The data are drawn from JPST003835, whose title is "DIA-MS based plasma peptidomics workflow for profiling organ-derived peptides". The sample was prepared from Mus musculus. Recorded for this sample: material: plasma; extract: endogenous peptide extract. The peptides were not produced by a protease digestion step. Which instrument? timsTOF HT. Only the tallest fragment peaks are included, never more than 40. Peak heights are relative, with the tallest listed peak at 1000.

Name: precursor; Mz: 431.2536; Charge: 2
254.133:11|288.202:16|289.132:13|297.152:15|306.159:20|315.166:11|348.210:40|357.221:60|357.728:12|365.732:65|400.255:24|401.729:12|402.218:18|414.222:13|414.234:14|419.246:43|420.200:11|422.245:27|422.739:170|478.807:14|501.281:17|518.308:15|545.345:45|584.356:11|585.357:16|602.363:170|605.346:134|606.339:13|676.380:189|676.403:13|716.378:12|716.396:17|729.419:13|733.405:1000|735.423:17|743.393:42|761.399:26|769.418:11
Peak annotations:
  306.159 y2
  419.246 y3
  518.308 y4
  605.346 y5
  676.380 y6
  733.405 y7
  289.132 y2-NH3
  402.218 y3-NH3
  501.281 y4-NH3
  716.378 y7-NH3
  348.210 b7-NH3^2
  422.245 precursor-H2O^2
  422.739 precursor-NH3^2
  315.166 int(GASV)
Match: KGASVIRM
Estimated probability: 99%
Molecular formula: C36H68N12O10S
Theoretical neutral mass: 860.4902 Da
Precursor error: +2.8 ppm
Order not fixed by the main ion series: R7-M8